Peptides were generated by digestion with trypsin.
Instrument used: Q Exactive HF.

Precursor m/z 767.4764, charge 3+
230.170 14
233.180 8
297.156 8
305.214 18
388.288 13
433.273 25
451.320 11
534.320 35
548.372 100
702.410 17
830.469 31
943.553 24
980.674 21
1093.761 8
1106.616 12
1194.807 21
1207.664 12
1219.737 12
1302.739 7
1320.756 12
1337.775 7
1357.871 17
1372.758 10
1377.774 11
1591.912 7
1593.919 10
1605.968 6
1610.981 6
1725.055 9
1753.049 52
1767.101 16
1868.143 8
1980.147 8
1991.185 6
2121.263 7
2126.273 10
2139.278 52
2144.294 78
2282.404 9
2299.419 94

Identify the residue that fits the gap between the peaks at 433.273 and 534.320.
A difference of 101.047 is observed; it matches threonine (T), residue mass 101.048.

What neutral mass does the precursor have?
2299.407 Da [(m/z − 1.00728) × 3].

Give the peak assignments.
y1	451.320
y2	548.372
y3	980.674
y4	1093.761
y5	1194.807
y6	1357.871
y10	1767.101
y11	1868.143
b1	433.273
b2	534.320
b4	702.410
b5	830.469
b6	943.553
b7	1106.616
b8	1207.664
b9	1320.756
b10	1753.049
b9-H2O	1302.739
a10	1725.055
int(PAQ)	297.156
intact tag	305.214

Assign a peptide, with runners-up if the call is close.
1) [+304.2071]-QTPAQLYTLK[+304.2071]PK[+304.2071] (prob. 0.99)